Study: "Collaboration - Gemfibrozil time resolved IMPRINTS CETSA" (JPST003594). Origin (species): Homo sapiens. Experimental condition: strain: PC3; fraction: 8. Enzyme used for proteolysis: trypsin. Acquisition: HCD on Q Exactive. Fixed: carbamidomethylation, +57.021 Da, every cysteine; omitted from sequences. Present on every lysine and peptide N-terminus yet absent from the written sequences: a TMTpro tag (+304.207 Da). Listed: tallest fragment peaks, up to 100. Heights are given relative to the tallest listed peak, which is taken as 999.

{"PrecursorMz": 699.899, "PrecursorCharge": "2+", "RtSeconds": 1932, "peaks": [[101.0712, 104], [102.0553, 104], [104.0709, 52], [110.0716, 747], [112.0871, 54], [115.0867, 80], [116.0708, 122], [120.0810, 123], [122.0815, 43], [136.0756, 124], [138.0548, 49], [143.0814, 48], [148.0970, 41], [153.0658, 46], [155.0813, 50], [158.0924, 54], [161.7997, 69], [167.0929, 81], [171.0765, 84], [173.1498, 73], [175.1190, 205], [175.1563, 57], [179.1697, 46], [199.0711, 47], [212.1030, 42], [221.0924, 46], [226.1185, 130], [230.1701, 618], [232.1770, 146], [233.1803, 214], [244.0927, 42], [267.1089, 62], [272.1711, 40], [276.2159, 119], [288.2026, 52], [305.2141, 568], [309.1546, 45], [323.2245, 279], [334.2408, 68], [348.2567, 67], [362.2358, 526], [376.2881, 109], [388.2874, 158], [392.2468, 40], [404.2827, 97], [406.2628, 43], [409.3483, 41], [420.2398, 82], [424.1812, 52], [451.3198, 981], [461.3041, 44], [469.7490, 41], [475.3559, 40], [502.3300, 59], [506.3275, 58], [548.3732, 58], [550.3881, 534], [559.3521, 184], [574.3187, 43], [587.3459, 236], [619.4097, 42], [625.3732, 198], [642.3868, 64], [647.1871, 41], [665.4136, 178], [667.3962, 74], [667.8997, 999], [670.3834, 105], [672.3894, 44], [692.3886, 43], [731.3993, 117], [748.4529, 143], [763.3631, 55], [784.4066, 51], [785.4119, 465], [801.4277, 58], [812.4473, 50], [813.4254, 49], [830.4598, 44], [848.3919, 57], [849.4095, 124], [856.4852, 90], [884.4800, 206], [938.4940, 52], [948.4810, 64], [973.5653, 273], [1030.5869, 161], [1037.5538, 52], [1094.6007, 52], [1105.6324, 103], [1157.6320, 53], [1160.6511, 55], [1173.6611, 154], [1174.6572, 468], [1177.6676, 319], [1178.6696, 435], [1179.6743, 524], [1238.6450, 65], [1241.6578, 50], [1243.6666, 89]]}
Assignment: GPQM[Oxidation]DVK 98%
Monoisotopic mass: 1397.7834 Da
Explained intensity: 40%
Backbone bonds with an ion: 5 of 6
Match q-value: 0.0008
Protein's organism: Homo sapiens
Order not shown by the fragments: P2-Q3
Peaks accounted for: 101.0712 = imm(Q); 305.2141 = whole tag; 334.2408 = a1; 362.2358 = b1; 451.3198 = y1; 550.3881 = y2; 559.3521 = a3; 587.3459 = b3; 665.4136 = y3; 667.8997 = parent-CH4SO²⁺; 670.3834 = b4-CH4SO; 748.4529 = y4-CH4SO; 785.4119 = b5-CH4SO; 812.4473 = y4; 849.4095 = b5; 884.4800 = b6-CH4SO; 948.4810 = b6; 973.5653 = y6-CH4SO; 1037.5538 = y6